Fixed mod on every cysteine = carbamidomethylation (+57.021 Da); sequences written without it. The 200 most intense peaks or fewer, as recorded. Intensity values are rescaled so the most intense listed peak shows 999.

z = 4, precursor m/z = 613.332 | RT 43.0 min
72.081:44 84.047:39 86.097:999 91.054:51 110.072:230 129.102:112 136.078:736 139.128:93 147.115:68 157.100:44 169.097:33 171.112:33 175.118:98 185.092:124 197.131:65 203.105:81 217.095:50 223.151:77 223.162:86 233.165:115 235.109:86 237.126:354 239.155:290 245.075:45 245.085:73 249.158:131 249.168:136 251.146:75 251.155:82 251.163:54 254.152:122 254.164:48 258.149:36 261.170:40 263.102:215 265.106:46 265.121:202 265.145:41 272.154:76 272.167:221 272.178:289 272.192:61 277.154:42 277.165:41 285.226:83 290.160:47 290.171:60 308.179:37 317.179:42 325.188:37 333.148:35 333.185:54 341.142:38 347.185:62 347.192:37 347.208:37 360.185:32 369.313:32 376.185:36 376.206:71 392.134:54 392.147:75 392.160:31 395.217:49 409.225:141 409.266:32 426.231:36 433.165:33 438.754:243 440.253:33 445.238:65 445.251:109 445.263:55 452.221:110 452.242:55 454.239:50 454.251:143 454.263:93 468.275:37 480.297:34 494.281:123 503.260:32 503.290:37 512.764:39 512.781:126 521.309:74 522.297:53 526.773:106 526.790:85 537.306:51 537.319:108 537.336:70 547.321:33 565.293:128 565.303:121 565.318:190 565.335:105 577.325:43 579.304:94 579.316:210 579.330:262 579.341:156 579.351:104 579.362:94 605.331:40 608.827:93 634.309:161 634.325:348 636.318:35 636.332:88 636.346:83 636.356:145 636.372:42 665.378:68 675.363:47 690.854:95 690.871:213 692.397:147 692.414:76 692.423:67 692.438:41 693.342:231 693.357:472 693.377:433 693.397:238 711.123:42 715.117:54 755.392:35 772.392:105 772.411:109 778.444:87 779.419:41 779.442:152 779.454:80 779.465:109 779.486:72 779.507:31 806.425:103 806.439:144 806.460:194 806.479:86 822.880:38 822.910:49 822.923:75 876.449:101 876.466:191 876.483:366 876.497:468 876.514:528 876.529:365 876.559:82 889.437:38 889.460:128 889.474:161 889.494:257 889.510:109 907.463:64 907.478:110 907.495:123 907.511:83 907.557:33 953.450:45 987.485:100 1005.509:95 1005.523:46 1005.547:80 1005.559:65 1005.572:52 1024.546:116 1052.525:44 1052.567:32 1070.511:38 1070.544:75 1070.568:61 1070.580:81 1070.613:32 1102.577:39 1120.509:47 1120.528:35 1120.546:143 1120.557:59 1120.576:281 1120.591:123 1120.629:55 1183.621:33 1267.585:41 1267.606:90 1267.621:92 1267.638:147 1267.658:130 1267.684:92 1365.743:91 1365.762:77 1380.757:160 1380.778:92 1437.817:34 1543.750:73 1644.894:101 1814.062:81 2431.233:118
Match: HLGSGLAGLTYIFDEPSIGLHPR
Certainty: high
Formula: C112H172N30O32 | Calculated mass: 2449.2754 Da | Explained intensity: 33% | Cleavages seen: 18 of 22 | Protein match: UvrABC system protein A (Q8GMI3) | Residues: 378-400
Fragment matches: 86.097 = L/I immonium, 110.072 = H immonium, 136.078 = Y immonium, 175.118 = y1+, 223.151 = a2+, 251.155 = b2+, 272.167 = y2+, 290.160 = b3-H2O+, 290.171 = y5++, 347.185 = b8++, 376.185 = internal-IFD, 409.225 = y3+, 438.754 = y8++, 445.251 = b10-H2O++, 452.221 = b5+, 454.251 = b10++, 494.281 = y9-H2O++, 526.773 = b11-H2O++, 565.303 = b6+, 579.341 = y5+, 608.827 = prec-H2O++++, 634.325 = y11++, 636.346 = b7+, 675.363 = b8-H2O+, 690.871 = y12++, 692.414 = y6+, 693.377 = b8+, 772.392 = y13++, 779.442 = y7+, 806.460 = b9+, 822.923 = y14++, 876.497 = y8+, 889.494 = b10-H2O+, 907.495 = b10+, 1005.547 = y9+, 1052.567 = b11-H2O+, 1070.580 = b11+, 1102.577 = y10-H2O+, 1120.576 = y10+, 1183.621 = b12+, 1267.638 = y11+

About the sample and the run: The sample is from Streptomyces globisporus. Experimental condition: material: mycelium; setting: rhizosphere isolate of wild medicinal plants; medium: ISP-4 broth; time: 3 days growth; extract: intracellular proteins, tryptic digest. Peptides were produced with trypsin as the protease. Data acquired on TripleTOF 5600.